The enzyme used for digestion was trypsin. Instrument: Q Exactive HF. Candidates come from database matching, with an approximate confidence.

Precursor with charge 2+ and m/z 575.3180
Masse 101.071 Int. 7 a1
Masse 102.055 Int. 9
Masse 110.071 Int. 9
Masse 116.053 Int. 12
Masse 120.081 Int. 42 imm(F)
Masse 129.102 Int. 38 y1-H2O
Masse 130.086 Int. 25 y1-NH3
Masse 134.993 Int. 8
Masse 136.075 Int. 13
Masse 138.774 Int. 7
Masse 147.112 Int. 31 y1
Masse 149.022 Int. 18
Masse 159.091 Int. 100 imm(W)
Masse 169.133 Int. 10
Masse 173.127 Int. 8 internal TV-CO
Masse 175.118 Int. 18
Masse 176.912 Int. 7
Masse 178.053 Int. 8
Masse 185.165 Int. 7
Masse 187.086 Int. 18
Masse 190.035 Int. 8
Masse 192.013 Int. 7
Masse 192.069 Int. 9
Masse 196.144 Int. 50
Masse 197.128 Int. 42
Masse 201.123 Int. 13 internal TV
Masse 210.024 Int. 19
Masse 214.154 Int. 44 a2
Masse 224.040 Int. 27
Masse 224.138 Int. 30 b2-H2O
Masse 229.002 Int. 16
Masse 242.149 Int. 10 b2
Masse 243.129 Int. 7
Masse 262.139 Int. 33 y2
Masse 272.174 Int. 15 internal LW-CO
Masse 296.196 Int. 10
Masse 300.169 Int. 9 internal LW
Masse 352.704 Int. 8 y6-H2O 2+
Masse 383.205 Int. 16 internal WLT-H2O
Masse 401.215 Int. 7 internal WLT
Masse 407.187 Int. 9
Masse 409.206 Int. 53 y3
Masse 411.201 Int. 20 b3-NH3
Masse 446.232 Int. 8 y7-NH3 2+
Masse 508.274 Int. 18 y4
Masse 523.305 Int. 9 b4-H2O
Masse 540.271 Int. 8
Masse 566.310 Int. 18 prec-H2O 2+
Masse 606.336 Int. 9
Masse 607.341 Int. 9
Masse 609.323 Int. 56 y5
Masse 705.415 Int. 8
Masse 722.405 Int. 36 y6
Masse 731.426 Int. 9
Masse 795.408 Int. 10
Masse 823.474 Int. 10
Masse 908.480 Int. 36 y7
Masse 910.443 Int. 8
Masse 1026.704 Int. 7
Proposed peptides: {"QLWLTVFDK": "confident"}
Modified residues: none; Theoretical neutral mass: 1148.6230 Da; Intensity explained: 62%; Backbone bonds with an ion: 7 of 8; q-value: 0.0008; Observed mass: 1148.621 Da